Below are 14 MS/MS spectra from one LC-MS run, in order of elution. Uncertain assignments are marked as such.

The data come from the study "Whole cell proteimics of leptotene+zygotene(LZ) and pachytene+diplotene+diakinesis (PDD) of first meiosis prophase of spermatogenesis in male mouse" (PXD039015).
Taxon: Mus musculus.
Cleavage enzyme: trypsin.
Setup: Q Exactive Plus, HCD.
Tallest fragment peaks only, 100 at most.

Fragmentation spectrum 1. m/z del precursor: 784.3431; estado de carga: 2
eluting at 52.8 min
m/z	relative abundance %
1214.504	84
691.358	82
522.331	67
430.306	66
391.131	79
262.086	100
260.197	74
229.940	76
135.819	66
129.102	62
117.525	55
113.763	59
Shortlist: {"M(ox)NEQNENSGASEIK at M+1": 0.90}
Fragment matches:
260.197 → y(2)
691.358 → y(7)
262.086 → b(2)
391.131 → b(3)
129.102 → y(1)-H2O

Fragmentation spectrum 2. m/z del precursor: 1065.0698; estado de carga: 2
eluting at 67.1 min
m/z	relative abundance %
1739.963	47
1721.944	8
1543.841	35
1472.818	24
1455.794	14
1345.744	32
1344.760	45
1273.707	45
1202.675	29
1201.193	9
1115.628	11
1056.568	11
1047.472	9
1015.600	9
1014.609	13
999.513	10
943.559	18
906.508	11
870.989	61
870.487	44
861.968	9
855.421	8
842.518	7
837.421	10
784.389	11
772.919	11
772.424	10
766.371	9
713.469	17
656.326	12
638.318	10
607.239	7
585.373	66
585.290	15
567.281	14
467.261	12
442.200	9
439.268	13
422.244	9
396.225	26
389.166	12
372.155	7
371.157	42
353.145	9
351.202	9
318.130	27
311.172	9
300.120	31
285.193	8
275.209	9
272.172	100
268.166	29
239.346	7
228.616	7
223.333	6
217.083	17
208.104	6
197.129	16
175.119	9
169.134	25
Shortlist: {"SETAPVAQAASTATEKPAAAKK at M+1": 0.99}
Fragment matches:
275.209 → y(2)
585.373 → y(6)
713.469 → y(7)
842.518 → y(8)
943.559 → y(9)
1014.609 → y(10)
1115.628 → y(11)
1202.675 → y(12)
1273.707 → y(13)
1344.760 → y(14)
1472.818 → y(15)
1543.841 → y(16)
772.424 → y(16)^2
1739.963 → y(18)
870.487 → y(18)^2
217.083 → b(2)
318.130 → b(3)
389.166 → b(4)
585.290 → b(6)
656.326 → b(7)
784.389 → b(8)
855.421 → b(9)
1455.794 → y(15)-NH3
1721.944 → y(18)-H2O
861.968 → y(18)-NH3^2
300.120 → b(3)-H2O
371.157 → b(4)-H2O
567.281 → b(6)-H2O
638.318 → b(7)-H2O
766.371 → b(8)-H2O
837.421 → b(9)-H2O
169.134 → internal-PV-CO
197.129 → internal-PV
268.166 → internal-APV
311.172 → internal-PAAA
396.225 → internal-PVAQ
439.268 → internal-PAAAK
467.261 → internal-PVAQA
772.919 → y(16)^2 isotope
870.989 → y(18)^2 isotope

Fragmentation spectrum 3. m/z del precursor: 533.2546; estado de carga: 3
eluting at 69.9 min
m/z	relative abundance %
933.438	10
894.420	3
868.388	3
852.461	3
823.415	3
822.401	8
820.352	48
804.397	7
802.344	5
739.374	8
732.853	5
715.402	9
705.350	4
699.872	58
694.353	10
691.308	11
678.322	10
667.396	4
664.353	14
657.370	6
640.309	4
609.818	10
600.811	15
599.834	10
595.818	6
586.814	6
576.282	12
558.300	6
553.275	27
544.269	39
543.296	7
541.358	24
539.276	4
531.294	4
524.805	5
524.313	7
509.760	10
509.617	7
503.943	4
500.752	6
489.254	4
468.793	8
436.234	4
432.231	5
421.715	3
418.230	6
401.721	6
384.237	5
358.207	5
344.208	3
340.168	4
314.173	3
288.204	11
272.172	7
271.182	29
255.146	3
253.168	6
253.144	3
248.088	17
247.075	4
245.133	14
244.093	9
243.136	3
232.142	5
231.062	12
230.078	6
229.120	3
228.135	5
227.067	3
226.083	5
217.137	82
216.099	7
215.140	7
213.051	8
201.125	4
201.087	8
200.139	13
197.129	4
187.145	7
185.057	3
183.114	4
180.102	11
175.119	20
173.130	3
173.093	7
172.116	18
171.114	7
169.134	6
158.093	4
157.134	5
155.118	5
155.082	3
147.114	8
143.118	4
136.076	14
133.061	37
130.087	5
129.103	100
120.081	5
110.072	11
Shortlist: {"LRNPPHSSESLMDN at M+1": 0.99}
Fragment matches:
133.061 → y(1)
248.088 → y(2)
384.237 → b(3)
715.402 → b(6)
358.207 → b(6)^2
401.721 → b(7)^2
509.760 → b(9)^2
553.275 → b(10)^2
609.818 → b(11)^2
732.853 → b(13)^2
230.078 → y(2)-H2O
231.062 → y(2)-NH3
253.168 → b(2)-NH3
232.142 → b(4)-H2O^2
436.234 → b(8)-H2O^2
500.752 → b(9)-H2O^2
544.269 → b(10)-H2O^2
600.811 → b(11)-H2O^2
110.072 → immonium H

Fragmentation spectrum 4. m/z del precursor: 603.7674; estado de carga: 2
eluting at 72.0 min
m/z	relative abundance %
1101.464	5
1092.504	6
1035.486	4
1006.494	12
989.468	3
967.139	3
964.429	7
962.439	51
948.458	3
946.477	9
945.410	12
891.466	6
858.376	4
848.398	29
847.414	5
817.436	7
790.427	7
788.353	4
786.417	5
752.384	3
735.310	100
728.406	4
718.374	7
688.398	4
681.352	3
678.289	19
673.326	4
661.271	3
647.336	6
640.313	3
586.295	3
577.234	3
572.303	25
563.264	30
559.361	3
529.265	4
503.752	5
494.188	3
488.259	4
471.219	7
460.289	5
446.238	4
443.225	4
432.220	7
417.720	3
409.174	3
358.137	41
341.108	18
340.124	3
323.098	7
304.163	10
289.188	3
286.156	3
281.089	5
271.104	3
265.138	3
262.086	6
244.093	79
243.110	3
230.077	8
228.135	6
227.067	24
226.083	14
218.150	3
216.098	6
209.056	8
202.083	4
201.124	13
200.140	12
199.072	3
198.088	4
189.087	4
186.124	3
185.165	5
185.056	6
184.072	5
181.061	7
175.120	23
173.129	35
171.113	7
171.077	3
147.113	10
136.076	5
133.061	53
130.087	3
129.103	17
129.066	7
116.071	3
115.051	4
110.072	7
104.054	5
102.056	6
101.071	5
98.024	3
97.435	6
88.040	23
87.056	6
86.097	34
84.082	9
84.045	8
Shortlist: {"DQNLGDMQER at M+1": 0.99}
Fragment matches:
175.120 → y(1)
304.163 → y(2)
432.220 → y(3)
563.264 → y(4)
678.289 → y(5)
735.310 → y(6)
848.398 → y(7)
962.439 → y(8)
244.093 → b(2)
358.137 → b(3)
471.219 → b(4)
286.156 → y(2)-H2O
945.410 → y(8)-NH3
226.083 → b(2)-H2O
227.067 → b(2)-NH3
340.124 → b(3)-H2O
341.108 → b(3)-NH3
88.040 → a(1)
216.098 → a(2)
443.225 → a(4)
171.113 → internal-LG
200.140 → internal-NL-CO
228.135 → internal-NL
243.110 → internal-QN
84.045 → immonium E-H2O
86.097 → immonium L/I
87.056 → immonium N
101.071 → immonium Q
102.056 → immonium E
104.054 → immonium M

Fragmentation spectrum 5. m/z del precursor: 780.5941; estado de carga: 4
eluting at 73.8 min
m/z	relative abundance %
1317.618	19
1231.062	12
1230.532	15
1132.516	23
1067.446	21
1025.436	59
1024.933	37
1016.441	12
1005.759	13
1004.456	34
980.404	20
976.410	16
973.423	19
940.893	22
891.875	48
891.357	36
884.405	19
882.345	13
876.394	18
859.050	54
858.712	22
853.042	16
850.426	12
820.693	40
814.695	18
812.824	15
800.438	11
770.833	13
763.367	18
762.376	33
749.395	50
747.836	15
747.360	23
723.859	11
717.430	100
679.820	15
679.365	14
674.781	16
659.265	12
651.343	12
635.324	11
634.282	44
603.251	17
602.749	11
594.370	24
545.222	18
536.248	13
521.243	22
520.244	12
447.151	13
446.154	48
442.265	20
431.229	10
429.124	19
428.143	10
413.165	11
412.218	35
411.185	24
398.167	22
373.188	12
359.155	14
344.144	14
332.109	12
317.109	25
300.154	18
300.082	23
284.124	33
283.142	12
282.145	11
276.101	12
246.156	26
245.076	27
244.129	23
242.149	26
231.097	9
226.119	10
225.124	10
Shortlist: {"NSDEVNPADKPAVGTSGMGSHSSGSDMQEAR at M+1": 0.90}
Fragment matches:
246.156 → y(2)
980.404 → y(9)
1067.446 → y(10)
602.749 → y(11)^2
674.781 → y(13)^2
891.357 → y(18)^2
940.893 → y(19)^2
976.410 → y(20)^2
1024.933 → y(21)^2
1230.532 → y(25)^2
820.693 → y(25)^3
858.712 → y(26)^3
317.109 → b(3)
446.154 → b(4)
545.222 → b(5)
659.265 → b(6)
882.345 → y(18)-H2O^2
1016.441 → y(21)-NH3^2
300.082 → b(3)-NH3
428.143 → b(4)-H2O
429.124 → b(4)-NH3
276.101 → internal-SGM
283.142 → internal-NPA
284.124 → internal-PAD
332.109 → internal-SDE
344.144 → internal-DEV
398.167 → internal-NPAD
412.218 → internal-PADK
603.251 → y(11)^2 isotope
859.050 → y(26)^3 isotope
1025.436 → y(21)^2 isotope

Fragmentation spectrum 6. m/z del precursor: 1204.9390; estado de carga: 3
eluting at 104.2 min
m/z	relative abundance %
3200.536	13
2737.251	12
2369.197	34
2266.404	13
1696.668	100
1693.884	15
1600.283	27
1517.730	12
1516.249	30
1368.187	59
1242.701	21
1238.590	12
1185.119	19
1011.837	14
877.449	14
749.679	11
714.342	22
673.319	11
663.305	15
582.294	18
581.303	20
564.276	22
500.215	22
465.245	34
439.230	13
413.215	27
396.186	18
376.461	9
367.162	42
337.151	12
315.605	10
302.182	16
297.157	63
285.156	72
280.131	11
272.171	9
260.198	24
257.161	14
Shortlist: {"GNLQPAPAQPPGDPAAQASVSNGEDAGGGVGKELVDLK at M+1": 0.60}
Fragment matches:
260.198 → y(2)
1242.701 → y(13)
2369.197 → y(25)
1185.119 → y(25)^2
1368.187 → y(29)^2
1516.249 → y(32)^2
1600.283 → y(34)^2
285.156 → b(3)
413.215 → b(4)
581.303 → b(6)
877.449 → b(9)
396.186 → b(4)-NH3
564.276 → b(6)-NH3
257.161 → a(3)
297.157 → internal-QPA
367.162 → internal-PPGD
439.230 → internal-PAAQA
465.245 → internal-PAPAQ

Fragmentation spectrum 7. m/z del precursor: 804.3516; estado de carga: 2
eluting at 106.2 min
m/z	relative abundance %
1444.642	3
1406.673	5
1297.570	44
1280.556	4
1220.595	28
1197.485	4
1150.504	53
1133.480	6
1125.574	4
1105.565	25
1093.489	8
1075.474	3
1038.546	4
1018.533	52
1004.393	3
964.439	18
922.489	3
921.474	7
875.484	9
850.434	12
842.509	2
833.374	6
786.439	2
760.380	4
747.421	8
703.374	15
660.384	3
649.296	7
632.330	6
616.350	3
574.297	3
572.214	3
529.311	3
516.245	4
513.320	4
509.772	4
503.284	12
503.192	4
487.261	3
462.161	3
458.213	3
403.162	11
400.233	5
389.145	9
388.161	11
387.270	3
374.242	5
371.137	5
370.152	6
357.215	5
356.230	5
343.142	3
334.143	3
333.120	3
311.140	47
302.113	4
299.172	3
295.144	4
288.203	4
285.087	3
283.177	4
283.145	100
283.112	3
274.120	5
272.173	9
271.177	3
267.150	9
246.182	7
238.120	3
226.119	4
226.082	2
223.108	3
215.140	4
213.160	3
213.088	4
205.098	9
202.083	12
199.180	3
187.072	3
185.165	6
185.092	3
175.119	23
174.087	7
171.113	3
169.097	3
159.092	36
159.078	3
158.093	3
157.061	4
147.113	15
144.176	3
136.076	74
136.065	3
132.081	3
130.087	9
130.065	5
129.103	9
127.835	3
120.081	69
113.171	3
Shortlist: {"YFFGENW(diox)EEQVK": 0.90}
Fragment matches:
147.113 → y(1)
246.182 → y(2)
374.242 → y(3)
503.284 → y(4)
632.330 → y(5)
964.439 → y(7)
1093.489 → y(8)
1150.504 → y(9)
1297.570 → y(10)
649.296 → y(10)^2
1444.642 → y(11)
311.140 → b(2)
458.213 → b(3)
129.103 → y(1)-H2O
130.087 → y(1)-NH3
356.230 → y(3)-H2O
357.215 → y(3)-NH3
833.374 → y(6)-NH3
1075.474 → y(8)-H2O
1133.480 → y(9)-NH3
1280.556 → y(10)-NH3
283.145 → a(2)
159.078 → internal-GE-CO
187.072 → internal-GE
205.098 → internal-FG
267.150 → internal-FF-CO
295.144 → internal-FF
333.120 → internal-NW(diox)
334.143 → internal-FGE
462.161 → internal-ENW(diox)
120.081 → immonium F
136.076 → immonium Y
159.092 → immonium W

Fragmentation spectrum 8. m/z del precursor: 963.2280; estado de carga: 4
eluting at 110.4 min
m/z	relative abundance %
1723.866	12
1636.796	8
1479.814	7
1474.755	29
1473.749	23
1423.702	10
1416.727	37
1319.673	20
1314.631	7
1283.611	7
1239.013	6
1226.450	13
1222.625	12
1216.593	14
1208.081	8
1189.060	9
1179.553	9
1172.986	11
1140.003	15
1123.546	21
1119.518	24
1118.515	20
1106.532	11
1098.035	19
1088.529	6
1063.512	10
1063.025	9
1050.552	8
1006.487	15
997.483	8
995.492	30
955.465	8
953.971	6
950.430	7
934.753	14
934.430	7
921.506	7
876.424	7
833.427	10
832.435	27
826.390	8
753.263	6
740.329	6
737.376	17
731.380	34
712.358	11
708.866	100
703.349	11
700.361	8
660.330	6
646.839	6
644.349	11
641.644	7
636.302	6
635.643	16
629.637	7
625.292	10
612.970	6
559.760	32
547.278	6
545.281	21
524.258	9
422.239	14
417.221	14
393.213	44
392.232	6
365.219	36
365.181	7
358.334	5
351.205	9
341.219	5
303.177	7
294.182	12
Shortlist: {"KADNTPSIQHLSMPMTTSALSYGPPVQYTSVQNQR at M+2": 0.99}
Fragment matches:
303.177 → y(2)
417.221 → y(3)
545.281 → y(4)
644.349 → y(5)
731.380 → y(6)
832.435 → y(7)
995.492 → y(8)
1123.546 → y(9)
1222.625 → y(10)
1319.673 → y(11)
660.330 → y(11)^2
1416.727 → y(12)
708.866 → y(12)^2
1473.749 → y(13)
737.376 → y(13)^2
1636.796 → y(14)
1723.866 → y(15)
646.839 → b(12)^2
1423.702 → b(13)
712.358 → b(13)^2
826.390 → b(15)^2
1006.487 → b(19)^2
1063.025 → b(20)^2
1106.532 → b(21)^2
1216.593 → b(23)^2
700.361 → y(12)-NH3^2
703.349 → b(13)-H2O^2
997.483 → b(19)-H2O^2
1098.035 → b(21)-NH3^2
1179.553 → b(22)-NH3^2
1208.081 → b(23)-NH3^2
294.182 → internal-PPV
351.205 → internal-GPPV
422.239 → internal-PPVQ
1474.755 → y(13) isotope

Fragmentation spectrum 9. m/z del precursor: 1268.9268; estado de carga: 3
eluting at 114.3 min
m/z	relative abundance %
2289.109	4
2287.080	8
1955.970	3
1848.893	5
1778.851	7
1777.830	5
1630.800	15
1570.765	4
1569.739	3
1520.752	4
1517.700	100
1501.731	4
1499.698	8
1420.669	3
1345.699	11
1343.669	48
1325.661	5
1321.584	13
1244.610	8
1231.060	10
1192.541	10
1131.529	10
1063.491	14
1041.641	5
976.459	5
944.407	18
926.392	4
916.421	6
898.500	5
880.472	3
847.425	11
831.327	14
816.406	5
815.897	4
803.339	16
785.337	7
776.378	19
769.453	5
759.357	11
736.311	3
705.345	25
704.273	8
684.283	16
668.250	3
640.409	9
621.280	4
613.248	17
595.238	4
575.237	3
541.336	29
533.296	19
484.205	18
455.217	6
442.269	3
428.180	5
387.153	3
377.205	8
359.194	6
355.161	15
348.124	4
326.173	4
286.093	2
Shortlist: {"DGSSVEEVKAELVPEQEEAM(ox)LPVEESEAAGDGVETK at M+1": 0.99}
Fragment matches:
377.205 → y(3)
533.296 → y(5)
705.345 → y(7)
776.378 → y(8)
847.425 → y(9)
976.459 → y(10)
1063.491 → y(11)
1192.541 → y(12)
1321.584 → y(13)
1420.669 → y(14)
1517.700 → y(15)
759.357 → y(15)^2
1630.800 → y(16)
815.897 → y(16)^2
1777.830 → y(17)
1848.893 → y(18)
1231.060 → y(23)^2
575.237 → b(6)
704.273 → b(7)
803.339 → b(8)
1131.529 → b(11)
1244.610 → b(12)
1343.669 → b(13)
1569.739 → b(15)
2287.080 → b(21)
359.194 → y(3)-H2O
1499.698 → y(15)-H2O
916.421 → y(18)-NH3^2
428.180 → b(5)-H2O
785.337 → b(8)-H2O
1325.661 → b(13)-H2O
326.173 → internal-VPE
348.124 → internal-EAM(ox)
355.161 → internal-PEQ
387.153 → internal-EQE
442.269 → internal-KAEL
455.217 → internal-PVEE
484.205 → internal-PEQE
613.248 → internal-PEQEE
684.283 → internal-PEQEEA
816.406 → y(16)^2 isotope

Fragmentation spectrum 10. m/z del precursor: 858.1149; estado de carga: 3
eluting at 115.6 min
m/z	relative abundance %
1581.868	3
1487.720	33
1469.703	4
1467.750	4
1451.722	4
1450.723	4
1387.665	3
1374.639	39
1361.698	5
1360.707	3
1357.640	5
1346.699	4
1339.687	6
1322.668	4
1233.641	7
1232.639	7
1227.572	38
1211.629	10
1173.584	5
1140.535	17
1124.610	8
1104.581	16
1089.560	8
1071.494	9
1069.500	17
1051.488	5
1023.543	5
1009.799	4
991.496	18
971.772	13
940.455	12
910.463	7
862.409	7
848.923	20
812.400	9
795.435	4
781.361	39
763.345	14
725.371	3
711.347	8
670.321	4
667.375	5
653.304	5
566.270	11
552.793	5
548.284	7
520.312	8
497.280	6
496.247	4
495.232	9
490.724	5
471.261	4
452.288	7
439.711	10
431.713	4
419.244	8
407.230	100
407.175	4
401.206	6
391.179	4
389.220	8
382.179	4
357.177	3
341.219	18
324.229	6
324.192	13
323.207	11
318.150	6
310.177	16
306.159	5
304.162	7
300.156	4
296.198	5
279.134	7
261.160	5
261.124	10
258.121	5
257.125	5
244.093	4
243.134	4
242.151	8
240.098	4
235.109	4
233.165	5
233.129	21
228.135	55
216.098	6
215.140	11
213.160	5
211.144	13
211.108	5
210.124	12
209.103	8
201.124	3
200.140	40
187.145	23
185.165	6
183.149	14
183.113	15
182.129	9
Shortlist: {"HASAQASQPLLQQSTLDQFIPYK at M+1": 0.99}
Fragment matches:
310.177 → y(2)
407.230 → y(3)
520.312 → y(4)
667.375 → y(5)
795.435 → y(6)
910.463 → y(7)
1023.543 → y(8)
1124.610 → y(9)
1211.629 → y(10)
1339.687 → y(11)
1467.750 → y(12)
209.103 → b(2)
495.232 → b(5)
566.270 → b(6)
653.304 → b(7)
781.361 → b(8)
391.179 → b(8)^2
439.711 → b(9)^2
991.496 → b(10)
496.247 → b(10)^2
1104.581 → b(11)
552.793 → b(11)^2
1232.639 → b(12)
1360.707 → b(13)
389.220 → y(3)-H2O
1322.668 → y(11)-NH3
1450.723 → y(12)-NH3
725.371 → y(12)-H2O^2
318.150 → b(7)-H2O^2
763.345 → b(8)-H2O
382.179 → b(8)-H2O^2
324.229 → internal-PLL
357.177 → internal-LDQ
452.288 → internal-QPLL
1233.641 → b(12) isotope
1451.722 → y(12)-NH3 isotope

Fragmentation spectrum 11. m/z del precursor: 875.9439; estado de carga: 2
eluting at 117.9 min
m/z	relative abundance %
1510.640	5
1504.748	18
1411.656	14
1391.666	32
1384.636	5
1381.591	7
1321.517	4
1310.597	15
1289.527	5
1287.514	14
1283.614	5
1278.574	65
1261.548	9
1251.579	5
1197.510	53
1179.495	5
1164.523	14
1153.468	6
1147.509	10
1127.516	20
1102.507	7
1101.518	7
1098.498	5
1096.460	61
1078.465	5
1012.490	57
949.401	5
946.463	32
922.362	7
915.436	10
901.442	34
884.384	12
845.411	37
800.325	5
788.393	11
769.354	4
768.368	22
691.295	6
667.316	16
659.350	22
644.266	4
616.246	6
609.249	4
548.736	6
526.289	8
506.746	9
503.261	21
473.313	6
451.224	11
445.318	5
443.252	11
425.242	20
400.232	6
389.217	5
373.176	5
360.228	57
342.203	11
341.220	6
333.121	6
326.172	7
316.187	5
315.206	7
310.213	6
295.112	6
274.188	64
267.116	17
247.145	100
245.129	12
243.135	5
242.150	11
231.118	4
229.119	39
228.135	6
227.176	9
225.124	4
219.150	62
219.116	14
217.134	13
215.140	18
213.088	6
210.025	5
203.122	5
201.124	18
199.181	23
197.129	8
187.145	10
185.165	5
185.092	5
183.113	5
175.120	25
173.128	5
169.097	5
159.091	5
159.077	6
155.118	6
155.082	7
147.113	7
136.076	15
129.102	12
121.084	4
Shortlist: {"FVLINW(diox)TGEGVNDVR": 0.90}
Fragment matches:
175.120 → y(1)
274.188 → y(2)
389.217 → y(3)
503.261 → y(4)
659.350 → y(6)
788.393 → y(7)
845.411 → y(8)
946.463 → y(9)
1164.523 → y(10)
1278.574 → y(11)
1391.666 → y(12)
1504.748 → y(13)
247.145 → b(2)
360.228 → b(3)
473.313 → b(4)
1147.509 → y(10)-NH3
1261.548 → y(11)-NH3
219.150 → a(2)
445.318 → a(4)
159.077 → internal-TG
199.181 → internal-LI-CO
227.176 → internal-LI
228.135 → internal-IN
333.121 → internal-NW(diox)
341.220 → internal-LIN
159.091 → immonium W

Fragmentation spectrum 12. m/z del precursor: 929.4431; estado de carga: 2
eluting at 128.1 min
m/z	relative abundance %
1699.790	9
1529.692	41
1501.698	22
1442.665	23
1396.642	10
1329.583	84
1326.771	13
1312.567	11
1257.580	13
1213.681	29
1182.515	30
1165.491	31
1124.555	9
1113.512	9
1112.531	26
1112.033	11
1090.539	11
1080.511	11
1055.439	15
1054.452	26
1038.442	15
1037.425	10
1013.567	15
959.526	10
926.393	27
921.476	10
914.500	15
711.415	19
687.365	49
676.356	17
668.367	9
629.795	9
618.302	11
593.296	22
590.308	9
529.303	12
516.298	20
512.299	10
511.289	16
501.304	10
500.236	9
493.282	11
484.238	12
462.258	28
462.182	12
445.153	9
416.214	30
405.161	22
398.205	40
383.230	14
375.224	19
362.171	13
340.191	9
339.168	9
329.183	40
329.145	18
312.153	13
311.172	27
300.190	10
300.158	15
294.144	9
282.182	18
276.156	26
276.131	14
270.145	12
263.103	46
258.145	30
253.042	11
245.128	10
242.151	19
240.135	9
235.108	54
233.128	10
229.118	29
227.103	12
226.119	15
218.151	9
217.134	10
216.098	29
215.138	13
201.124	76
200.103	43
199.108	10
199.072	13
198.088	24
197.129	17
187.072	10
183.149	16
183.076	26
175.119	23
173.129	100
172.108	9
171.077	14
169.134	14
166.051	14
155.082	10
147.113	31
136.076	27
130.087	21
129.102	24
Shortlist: {"SLQSLFQQW(diox)DMSVEK": 0.90}
Fragment matches:
147.113 → y(1)
276.156 → y(2)
375.224 → y(3)
462.258 → y(4)
593.296 → y(5)
926.393 → y(7)
1054.452 → y(8)
1182.515 → y(9)
1329.583 → y(10)
1442.665 → y(11)
1529.692 → y(12)
201.124 → b(2)
329.183 → b(3)
416.214 → b(4)
529.303 → b(5)
129.102 → y(1)-H2O
130.087 → y(1)-NH3
258.145 → y(2)-H2O
1037.425 → y(8)-NH3
1165.491 → y(9)-NH3
1312.567 → y(10)-NH3
311.172 → b(3)-H2O
312.153 → b(3)-NH3
398.205 → b(4)-H2O
511.289 → b(5)-H2O
173.129 → a(2)
501.304 → a(5)
198.088 → internal-QS-H2O
216.098 → internal-QS
229.118 → internal-VE
242.151 → internal-LQ

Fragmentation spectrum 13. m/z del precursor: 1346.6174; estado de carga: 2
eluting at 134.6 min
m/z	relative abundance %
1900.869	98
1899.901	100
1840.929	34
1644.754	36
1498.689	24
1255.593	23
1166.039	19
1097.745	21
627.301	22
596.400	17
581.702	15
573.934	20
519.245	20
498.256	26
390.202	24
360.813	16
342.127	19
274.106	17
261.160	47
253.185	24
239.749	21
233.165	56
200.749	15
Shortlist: {"FLEETGDPSAFEIQEELEEYTSK at M+1": 0.85}
Fragment matches:
498.256 → y(4)
627.301 → y(5)
1255.593 → y(10)
1644.754 → y(13)
1899.901 → y(16)
261.160 → b(2)
390.202 → b(3)
519.245 → b(4)
233.165 → a(2)
274.106 → internal-TGD

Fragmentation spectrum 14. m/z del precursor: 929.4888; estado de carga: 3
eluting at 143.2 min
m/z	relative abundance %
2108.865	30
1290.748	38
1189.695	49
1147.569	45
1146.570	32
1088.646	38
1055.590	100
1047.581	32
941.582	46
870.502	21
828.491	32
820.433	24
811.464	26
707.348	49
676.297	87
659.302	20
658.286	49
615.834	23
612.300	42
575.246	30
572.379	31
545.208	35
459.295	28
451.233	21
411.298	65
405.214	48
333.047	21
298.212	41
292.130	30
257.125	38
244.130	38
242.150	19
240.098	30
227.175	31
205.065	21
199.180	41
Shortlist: {"AAM(ox)GDLTPPQQQQLTTFLQQLQALK at M+1": 0.75}
Fragment matches:
459.295 → y(4)
572.379 → y(5)
828.491 → y(7)
941.582 → y(8)
1088.646 → y(9)
1189.695 → y(10)
1290.748 → y(11)
1055.590 → y(18)^2
575.246 → b(6)
676.297 → b(7)
811.464 → y(7)-NH3
612.300 → b(7)-CH4SO
658.286 → b(7)-H2O
205.065 → internal-M(ox)G
242.150 → internal-QL
257.125 → internal-QQ
451.233 → internal-PPQQ
707.348 → internal-PPQQQQ